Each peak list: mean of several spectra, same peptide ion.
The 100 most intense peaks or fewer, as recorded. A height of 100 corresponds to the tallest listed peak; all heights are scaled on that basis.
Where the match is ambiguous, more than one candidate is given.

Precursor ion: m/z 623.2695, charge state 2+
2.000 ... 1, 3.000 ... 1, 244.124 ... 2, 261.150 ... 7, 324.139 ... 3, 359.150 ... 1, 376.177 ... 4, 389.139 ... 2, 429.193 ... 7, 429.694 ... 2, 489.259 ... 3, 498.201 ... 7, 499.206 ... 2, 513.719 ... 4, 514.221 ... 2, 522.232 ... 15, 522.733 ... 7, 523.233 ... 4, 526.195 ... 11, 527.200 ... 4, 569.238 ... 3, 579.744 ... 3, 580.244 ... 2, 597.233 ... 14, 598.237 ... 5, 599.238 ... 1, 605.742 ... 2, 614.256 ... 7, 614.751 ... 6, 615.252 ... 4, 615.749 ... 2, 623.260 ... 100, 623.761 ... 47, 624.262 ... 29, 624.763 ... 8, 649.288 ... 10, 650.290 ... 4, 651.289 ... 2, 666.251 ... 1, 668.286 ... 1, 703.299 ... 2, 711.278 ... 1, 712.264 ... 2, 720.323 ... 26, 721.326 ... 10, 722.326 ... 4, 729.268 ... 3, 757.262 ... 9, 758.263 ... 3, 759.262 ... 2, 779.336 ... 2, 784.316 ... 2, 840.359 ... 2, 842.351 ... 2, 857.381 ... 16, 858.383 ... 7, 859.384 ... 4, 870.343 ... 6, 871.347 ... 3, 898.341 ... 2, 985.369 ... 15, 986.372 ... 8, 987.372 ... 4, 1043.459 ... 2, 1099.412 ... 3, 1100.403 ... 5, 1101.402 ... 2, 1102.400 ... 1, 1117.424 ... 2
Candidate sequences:
* SDWHAC[Carbamidomethyl]LDNK: 99%
Modified residues: carbamidomethylation on C6; Elemental formula: C52H76N16O18S; Monoisotopic mass: 1244.5244 Da; Share of listed intensity explained: 95%; Backbone bonds with an ion: 9 of 9; Order not shown by the fragments: none
Fragment ions: 244.124 -> y2-NH3+ | 261.150 -> y2+ | 324.139 -> int(WH) | 359.150 -> y3-NH3+ | 376.177 -> y3+ | 389.139 -> b3+ | 429.193 -> y7++ | 429.694 -> y7++ 13C | 489.259 -> y4+ | 498.201 -> a4+ | 499.206 -> a4+ 13C | 513.719 -> y8-NH3++ | 514.221 -> y8-NH3++ 13C | 522.232 -> y8++ | 522.733 -> y8++ 13C | 523.233 -> y8++ 13C2 | 526.195 -> b4+ | 527.200 -> b4+ 13C | 569.238 -> a5+ | 579.744 -> y9++ | 580.244 -> y9++ 13C | 597.233 -> b5+ | 598.237 -> b5+ 13C | 599.238 -> b5+ 13C2 | 614.256 -> precursor-H2O++ | 614.751 -> precursor-H2O++ 13C | 615.252 -> precursor-H2O++ 13C2 | 615.749 -> precursor-H2O++ 13C3 | 623.260 -> precursor++ | 623.761 -> precursor++ 13C | 624.262 -> precursor++ 13C2 | 624.763 -> precursor++ 13C3 | 649.288 -> y5+ | 650.290 -> y5+ 13C | 651.289 -> y5+ 13C2 | 703.299 -> y6-NH3+ | 720.323 -> y6+ | 721.326 -> y6+ 13C | 722.326 -> y6+ 13C2 | 729.268 -> a6+ | 757.262 -> b6+ | 758.263 -> b6+ 13C | 759.262 -> b6+ 13C2 | 840.359 -> y7-NH3+ | 842.351 -> a7+ | 857.381 -> y7+ | 858.383 -> y7+ 13C | 859.384 -> y7+ 13C2 | 870.343 -> b7+ | 871.347 -> b7+ 13C | 985.369 -> b8+ | 986.372 -> b8+ 13C | 987.372 -> b8+ 13C2 | 1043.459 -> y8+ | 1099.412 -> b9+

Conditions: Sample species: Zea mays. Acquired with CID fragmentation.